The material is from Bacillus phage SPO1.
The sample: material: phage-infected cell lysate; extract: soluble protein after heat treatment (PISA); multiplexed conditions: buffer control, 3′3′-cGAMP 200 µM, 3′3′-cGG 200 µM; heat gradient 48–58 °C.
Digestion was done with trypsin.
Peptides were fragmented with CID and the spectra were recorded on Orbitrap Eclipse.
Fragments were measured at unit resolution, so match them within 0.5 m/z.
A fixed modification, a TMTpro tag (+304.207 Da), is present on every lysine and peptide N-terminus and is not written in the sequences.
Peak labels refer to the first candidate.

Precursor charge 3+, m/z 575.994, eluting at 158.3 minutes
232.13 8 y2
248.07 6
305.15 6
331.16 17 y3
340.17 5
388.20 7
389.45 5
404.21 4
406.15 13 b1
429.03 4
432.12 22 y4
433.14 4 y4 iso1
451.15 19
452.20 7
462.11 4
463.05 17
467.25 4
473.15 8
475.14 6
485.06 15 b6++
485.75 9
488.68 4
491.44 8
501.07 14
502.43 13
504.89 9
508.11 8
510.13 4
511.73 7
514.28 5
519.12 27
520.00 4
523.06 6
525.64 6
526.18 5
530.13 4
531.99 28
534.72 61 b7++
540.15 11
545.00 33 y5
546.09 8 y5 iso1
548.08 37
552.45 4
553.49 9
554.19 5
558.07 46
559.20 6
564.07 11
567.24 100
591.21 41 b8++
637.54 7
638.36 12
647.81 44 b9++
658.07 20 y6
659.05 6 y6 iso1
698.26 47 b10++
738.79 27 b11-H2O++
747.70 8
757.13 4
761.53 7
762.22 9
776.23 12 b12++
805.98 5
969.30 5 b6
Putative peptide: TVDADYVLITVGR [high, 90%]
Modifications: only the fixed ones | Theoretical neutral mass: 1724.9633 Da | Backbone bonds with an ion: 8 of 12 | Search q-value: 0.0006 | Residues the ladder does not order: V2-Y6